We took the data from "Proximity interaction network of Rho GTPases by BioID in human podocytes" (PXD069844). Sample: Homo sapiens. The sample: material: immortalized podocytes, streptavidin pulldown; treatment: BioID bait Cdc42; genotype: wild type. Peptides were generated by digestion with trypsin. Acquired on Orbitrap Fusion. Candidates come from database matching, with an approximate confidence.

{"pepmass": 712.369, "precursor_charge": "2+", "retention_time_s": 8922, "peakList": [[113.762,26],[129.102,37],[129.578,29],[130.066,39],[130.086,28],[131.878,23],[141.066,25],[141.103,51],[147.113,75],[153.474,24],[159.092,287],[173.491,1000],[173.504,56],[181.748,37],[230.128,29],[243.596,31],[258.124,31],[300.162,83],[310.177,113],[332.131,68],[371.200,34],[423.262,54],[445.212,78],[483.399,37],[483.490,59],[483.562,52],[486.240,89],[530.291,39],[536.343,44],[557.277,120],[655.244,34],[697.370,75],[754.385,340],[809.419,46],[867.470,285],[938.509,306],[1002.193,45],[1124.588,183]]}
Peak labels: 129.102: y1-H2O, 130.086: y1-NH3, 147.113: y1, 159.092: imm W, 230.128: int. WA-CO, 258.124: int. WA, 300.162: b3, 310.177: y2, 332.131: int. LGC[Carboxymethyl], 423.262: y3, 445.212: int. LGC[Carboxymethyl]L, 486.240: b4, 536.343: y4, 557.277: b5, 697.370: y5, 754.385: y6, 867.470: y7, 938.509: y8, 1124.588: y9
Peptide: ADIWALGC[Carboxymethyl]LLYK - 99%
Molecular formula: C67H102N14O18S
Matched intensity: 58%
Bond coverage: 9 of 11
Precursor neutral mass: 1422.723 Da